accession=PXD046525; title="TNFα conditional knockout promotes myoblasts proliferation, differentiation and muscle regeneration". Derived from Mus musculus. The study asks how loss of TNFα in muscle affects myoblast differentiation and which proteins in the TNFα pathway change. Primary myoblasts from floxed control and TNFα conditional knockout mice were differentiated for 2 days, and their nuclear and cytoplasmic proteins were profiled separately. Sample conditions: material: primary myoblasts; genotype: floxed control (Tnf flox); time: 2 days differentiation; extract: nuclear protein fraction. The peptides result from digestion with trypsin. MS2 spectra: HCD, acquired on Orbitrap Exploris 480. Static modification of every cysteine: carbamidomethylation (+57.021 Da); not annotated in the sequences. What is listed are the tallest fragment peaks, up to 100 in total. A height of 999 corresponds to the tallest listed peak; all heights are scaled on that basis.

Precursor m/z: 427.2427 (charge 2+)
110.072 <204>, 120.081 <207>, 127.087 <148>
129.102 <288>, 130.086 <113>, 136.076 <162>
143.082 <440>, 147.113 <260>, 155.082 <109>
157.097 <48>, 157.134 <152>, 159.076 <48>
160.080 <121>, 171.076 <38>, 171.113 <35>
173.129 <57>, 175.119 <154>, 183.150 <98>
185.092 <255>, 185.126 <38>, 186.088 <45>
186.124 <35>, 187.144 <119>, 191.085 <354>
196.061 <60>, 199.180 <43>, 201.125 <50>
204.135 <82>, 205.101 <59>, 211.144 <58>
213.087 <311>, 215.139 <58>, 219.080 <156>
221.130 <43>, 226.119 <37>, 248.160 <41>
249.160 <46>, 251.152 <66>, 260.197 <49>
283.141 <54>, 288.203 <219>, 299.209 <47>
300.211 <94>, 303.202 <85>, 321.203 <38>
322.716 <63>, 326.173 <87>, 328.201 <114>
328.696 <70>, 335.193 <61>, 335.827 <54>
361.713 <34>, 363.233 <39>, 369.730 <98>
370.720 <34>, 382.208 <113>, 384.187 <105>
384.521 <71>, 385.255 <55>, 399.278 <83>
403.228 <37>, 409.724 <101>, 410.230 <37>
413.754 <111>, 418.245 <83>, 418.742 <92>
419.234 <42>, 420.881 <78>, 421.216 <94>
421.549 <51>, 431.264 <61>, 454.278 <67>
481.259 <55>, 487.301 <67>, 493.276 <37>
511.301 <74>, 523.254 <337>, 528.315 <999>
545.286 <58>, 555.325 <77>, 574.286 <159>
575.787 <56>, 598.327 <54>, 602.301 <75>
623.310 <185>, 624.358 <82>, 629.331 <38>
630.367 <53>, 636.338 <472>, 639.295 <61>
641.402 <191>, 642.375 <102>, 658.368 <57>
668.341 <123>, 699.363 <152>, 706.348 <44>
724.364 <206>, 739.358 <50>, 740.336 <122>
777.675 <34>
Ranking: {"DPLPQGVK": "firm"}
Molecular formula: C38H64N10O12
Bond coverage: 6 of 7
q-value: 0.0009
Residues whose order the peaks leave open: G6-V7
Marked peaks: 129.102 y1-H2O, 130.086 y1-NH3, 147.113 y1, 185.092 a2, 213.087 b2, 283.141 internal-PQG, 303.202 y3, 321.203 y6 2+, 326.173 b3, 369.730 y7 2+, 382.208 internal-PQGV, 431.264 y4, 493.276 internal-PLPQG, 528.315 y5, 641.402 y6